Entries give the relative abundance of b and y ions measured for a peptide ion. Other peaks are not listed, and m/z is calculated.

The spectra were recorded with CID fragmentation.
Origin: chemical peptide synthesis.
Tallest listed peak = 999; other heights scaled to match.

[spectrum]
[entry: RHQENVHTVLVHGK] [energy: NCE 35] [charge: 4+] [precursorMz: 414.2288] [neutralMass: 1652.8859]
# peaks
    141.413 : 3 "b3+++"
    147.425 : 35 "y4+++"
    147.587 : 35 "b2++"
    171.100 : 9 "y3++"
    184.428 : 1 "b4+++"
    185.120 : 5 "y5+++"
    204.134 : 35 "y2+"
    211.617 : 32 "b3++"
    218.143 : 1 "y6+++"
    220.634 : 7 "y4++"
    255.465 : 1 "b6+++"
    276.138 : 55 "b4++"
    277.176 : 25 "y5++"
    294.167 : 123 "b2+"
    297.512 : 7 "y8+++"
    301.151 : 44 "b7+++"
    326.711 : 12 "y6++"
    330.535 : 3 "y9+++"
    333.159 : 44 "b5++"
    334.834 : 118 "b8+++"
    341.193 : 43 "y3+"
    367.856 : 59 "b9+++"
    377.235 : 44 "y7++"
    382.694 : 37 "b6++"
    405.551 : 999 "b10+++"
    422.226 : 15 "b3+"
    440.262 : 57 "y4+"
    451.223 : 82 "b7++"
    454.249 : 46 "y12+++"
    484.260 : 35 "b12+++"
    495.298 : 11 "y9++"
    499.936 : 8 "y13+++"
    503.267 : 167 "b13+++"
    551.268 : 29 "b4+"
    551.281 : 29 "b9++"
    552.320 : 63 "y10++"
    553.346 : 201 "y5+"
    607.823 : 96 "b10++"
    616.841 : 22 "y11++"
    652.414 : 40 "y6+"
    657.357 : 35 "b11++"
    665.311 : 9 "b5+"
    680.870 : 13 "y12++"
    749.400 : 1 "y13++"
    753.462 : 16 "y7+"
    754.397 : 6 "b13++"
    764.380 : 30 "b6+"
    890.521 : 1 "y8+"
    901.439 : 1 "b7+"
    1101.555 : 1 "b9+"
    1103.632 : 1 "y10+"
    1214.639 : 1 "b10+"

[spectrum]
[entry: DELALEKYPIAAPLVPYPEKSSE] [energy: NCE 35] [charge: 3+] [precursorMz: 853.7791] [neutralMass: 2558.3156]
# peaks
    245.077 : 10 "b2+"
    290.135 : 19 "y5++"
    322.124 : 8 "y3+"
    358.161 : 41 "b3+"
    400.213 : 6 "b7++"
    420.193 : 4 "y7++"
    429.198 : 37 "b4+"
    450.219 : 36 "y4+"
    468.719 : 118 "y8++"
    518.253 : 55 "y9++"
    530.271 : 35 "b9++"
    542.282 : 61 "b5+"
    579.262 : 17 "y5+"
    586.814 : 25 "b10++"
    622.332 : 65 "b11++"
    623.322 : 184 "y11++"
    657.851 : 147 "b12++"
    658.840 : 101 "y12++"
    671.325 : 54 "b6+"
    676.315 : 157 "y6+"
    694.359 : 63 "y13++"
    706.377 : 205 "b13++"
    762.919 : 420 "b14++"
    799.420 : 211 "b7+"
    799.427 : 211 "y15++"
    812.453 : 831 "b15++"
    839.378 : 112 "y7+"
    880.959 : 21 "y16++"
    936.431 : 999 "y8+"
    942.511 : 115 "b17++"
    962.483 : 95 "b8+"
    991.038 : 20 "b18++"
    1009.528 : 88 "y18++"
    1035.499 : 131 "y9+"
    1055.559 : 160 "b19++"
    1059.536 : 9 "b9+"
    1066.070 : 86 "y19++"
    1101.588 : 112 "y20++"
    1119.606 : 55 "b20++"
    1148.583 : 145 "y10+"
    1158.130 : 352 "y21++"
    1172.620 : 68 "b10+"
    1206.639 : 270 "b22++"
    1222.652 : 16 "y22++"
    1243.657 : 54 "b11+"
    1245.636 : 106 "y11+"
    1314.694 : 202 "b12+"
    1316.673 : 47 "y12+"
    1387.710 : 12 "y13+"
    1411.747 : 11 "b13+"
    1524.831 : 10 "b14+"
    1597.847 : 2 "y15+"
    1623.899 : 33 "b15+"

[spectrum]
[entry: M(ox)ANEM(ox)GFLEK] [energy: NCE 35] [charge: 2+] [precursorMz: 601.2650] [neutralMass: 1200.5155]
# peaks
    219.080 : 303 "b2+"
    276.155 : 340 "y2+"
    333.123 : 138 "b3+"
    370.686 : 18 "y6++"
    389.239 : 685 "y3+"
    435.207 : 16 "y7++"
    462.165 : 218 "b4+"
    492.229 : 168 "y8++"
    527.747 : 41 "y9++"
    536.308 : 156 "y4+"
    593.329 : 880 "y5+"
    609.201 : 32 "b5+"
    666.222 : 30 "b6+"
    740.365 : 522 "y6+"
    813.291 : 212 "b7+"
    869.407 : 527 "y7+"
    926.375 : 250 "b8+"
    983.450 : 999 "y8+"
    1054.487 : 138 "y9+"
    1055.417 : 322 "b9+"

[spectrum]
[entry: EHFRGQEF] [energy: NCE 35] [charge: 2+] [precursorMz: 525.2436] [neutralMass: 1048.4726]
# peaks
    166.086 : 104 "y1+"
    267.109 : 211 "b2+"
    295.129 : 149 "y2+"
    378.183 : 54 "b6++"
    392.193 : 3 "y6++"
    414.177 : 102 "b3+"
    423.187 : 18 "y3+"
    442.704 : 999 "b7++"
    460.722 : 238 "y7++"
    480.209 : 70 "y4+"
    570.278 : 99 "b4+"
    627.300 : 18 "b5+"
    636.310 : 232 "y5+"
    755.358 : 144 "b6+"
    783.378 : 656 "y6+"
    884.401 : 71 "b7+"
    920.437 : 7 "y7+"

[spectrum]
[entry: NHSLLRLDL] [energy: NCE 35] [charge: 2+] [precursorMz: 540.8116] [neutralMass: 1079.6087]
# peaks
    226.616 : 1 "b4++"
    247.129 : 19 "y2+"
    252.109 : 520 "b2+"
    283.158 : 1 "b5++"
    315.203 : 1 "y5++"
    339.141 : 79 "b3+"
    360.213 : 16 "y3+"
    361.209 : 57 "b6++"
    415.261 : 1 "y7++"
    417.751 : 87 "b7++"
    452.225 : 46 "b4+"
    475.264 : 791 "b8++"
    483.790 : 225 "y8++"
    516.314 : 129 "y4+"
    565.309 : 46 "b5+"
    629.398 : 230 "y5+"
    721.410 : 41 "b6+"
    742.482 : 405 "y6+"
    829.514 : 999 "y7+"
    834.494 : 14 "b7+"
    949.521 : 13 "b8+"
    966.573 : 3 "y8+"

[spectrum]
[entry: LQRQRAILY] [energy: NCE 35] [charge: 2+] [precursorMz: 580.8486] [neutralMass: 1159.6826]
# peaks
    182.081 : 136 "y1+"
    242.150 : 109 "b2+"
    295.165 : 376 "y2+"
    318.197 : 2 "y5++"
    341.709 : 450 "b5++"
    377.228 : 267 "b6++"
    382.227 : 29 "y6++"
    398.251 : 231 "b3+"
    408.249 : 34 "y3+"
    433.770 : 619 "b7++"
    460.277 : 262 "y7++"
    479.286 : 13 "y4+"
    490.312 : 999 "b8++"
    524.307 : 145 "y8++"
    526.310 : 73 "b4+"
    635.388 : 160 "y5+"
    682.411 : 68 "b5+"
    753.448 : 18 "b6+"
    763.446 : 413 "y6+"
    866.532 : 30 "b7+"
    919.547 : 40 "y7+"
    979.616 : 52 "b8+"
    1047.606 : 3 "y8+"

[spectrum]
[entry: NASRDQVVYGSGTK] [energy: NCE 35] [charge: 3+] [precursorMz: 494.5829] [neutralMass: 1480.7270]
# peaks
    147.113 : 3 "y1+"
    153.095 : 1 "y3++"
    186.087 : 61 "b2+"
    215.114 : 5 "b4++"
    225.121 : 2 "y5++"
    248.160 : 3 "y2+"
    273.119 : 8 "b3+"
    305.182 : 8 "y3+"
    306.653 : 94 "y6++"
    336.657 : 204 "b6++"
    356.187 : 175 "y7++"
    386.191 : 240 "b7++"
    392.214 : 27 "y4+"
    405.721 : 30 "y8++"
    429.220 : 16 "b4+"
    435.725 : 377 "b8++"
    449.235 : 273 "y5+"
    517.257 : 96 "b9++"
    527.264 : 7 "y10++"
    544.247 : 9 "b5+"
    545.767 : 9 "b10++"
    589.283 : 7 "b11++"
    605.315 : 43 "y11++"
    612.299 : 711 "y6+"
    648.831 : 999 "y12++"
    672.306 : 196 "b6+"
    684.349 : 80 "y13++"
    711.367 : 324 "y7+"
    771.374 : 177 "b7+"
    810.436 : 33 "y8+"
    870.443 : 56 "b8+"
    938.494 : 1 "y9+"
    1033.506 : 1 "b9+"
    1053.521 : 1 "y10+"

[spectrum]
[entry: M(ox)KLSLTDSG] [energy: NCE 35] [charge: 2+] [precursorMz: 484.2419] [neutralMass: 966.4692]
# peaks
    163.071 : 112 "y2+"
    276.138 : 90 "b2+"
    278.098 : 83 "y3+"
    295.173 : 1 "b5++"
    345.696 : 21 "b6++"
    379.146 : 152 "y4+"
    389.222 : 107 "b3+"
    403.210 : 216 "b7++"
    446.726 : 999 "b8++"
    476.254 : 474 "b4+"
    492.230 : 45 "y5+"
    579.262 : 74 "y6+"
    589.338 : 294 "b5+"
    690.385 : 295 "b6+"
    692.346 : 130 "y7+"
    805.412 : 335 "b7+"
    820.441 : 10 "y8+"
    892.444 : 2 "b8+"

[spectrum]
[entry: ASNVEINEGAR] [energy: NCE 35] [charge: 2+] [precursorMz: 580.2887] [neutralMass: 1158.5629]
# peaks
    175.119 : 11 "y1+"
    246.156 : 16 "y2+"
    273.119 : 79 "b3+"
    303.178 : 65 "y3+"
    330.177 : 1 "y6++"
    372.188 : 218 "b4+"
    432.220 : 61 "y4+"
    501.230 : 295 "b5+"
    501.254 : 295 "y9++"
    544.770 : 47 "y10++"
    546.263 : 331 "y5+"
    614.314 : 100 "b6+"
    659.347 : 400 "y6+"
    728.357 : 29 "b7+"
    788.390 : 999 "y7+"
    857.400 : 37 "b8+"
    887.458 : 155 "y8+"
    914.421 : 11 "b9+"
    985.458 : 33 "b10+"
    1001.501 : 31 "y9+"
    1088.533 : 1 "y10+"

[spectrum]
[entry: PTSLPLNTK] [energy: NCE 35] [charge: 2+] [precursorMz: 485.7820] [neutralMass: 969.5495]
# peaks
    147.113 : 4 "y1+"
    199.108 : 216 "b2+"
    238.147 : 2 "y4++"
    248.160 : 21 "y2+"
    286.140 : 114 "b3+"
    286.674 : 114 "y5++"
    343.216 : 4 "y6++"
    362.203 : 27 "y3+"
    399.224 : 153 "b4+"
    437.256 : 12 "y8++"
    475.287 : 18 "y4+"
    496.277 : 4 "b5+"
    572.340 : 835 "y5+"
    609.361 : 9 "b6+"
    685.424 : 130 "y6+"
    723.404 : 16 "b7+"
    772.456 : 999 "y7+"
    824.451 : 7 "b8+"
    873.504 : 252 "y8+"

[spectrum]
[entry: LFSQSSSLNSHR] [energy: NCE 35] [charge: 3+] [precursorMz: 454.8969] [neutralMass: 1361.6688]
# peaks
    156.593 : 1 "y2++"
    175.119 : 4 "y1+"
    200.109 : 1 "y3++"
    257.130 : 4 "y4++"
    261.160 : 112 "b2+"
    312.178 : 3 "y2+"
    313.672 : 4 "y5++"
    348.192 : 9 "b3+"
    357.188 : 4 "y6++"
    399.210 : 8 "y3+"
    400.704 : 9 "y7++"
    444.220 : 35 "y8++"
    476.250 : 2 "b4+"
    508.249 : 25 "y9++"
    513.253 : 24 "y4+"
    551.765 : 999 "y10++"
    563.282 : 1 "b5+"
    625.300 : 151 "y11++"
    626.337 : 17 "y5+"
    650.314 : 1 "b6+"
    713.369 : 2 "y6+"
    737.346 : 2 "b7+"
    800.401 : 2 "y7+"
    850.430 : 1 "b8+"
    887.433 : 5 "y8+"

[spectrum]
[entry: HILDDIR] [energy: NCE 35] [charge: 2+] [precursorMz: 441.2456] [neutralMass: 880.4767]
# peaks
    175.119 : 24 "y1+"
    251.150 : 192 "b2+"
    288.203 : 999 "y2+"
    316.174 : 1 "y5++"
    364.234 : 15 "b3+"
    372.716 : 2 "y6++"
    403.230 : 32 "y3+"
    479.261 : 30 "b4+"
    518.257 : 23 "y4+"
    594.288 : 858 "b5+"
    631.341 : 367 "y5+"
    707.372 : 9 "b6+"
    744.425 : 74 "y6+"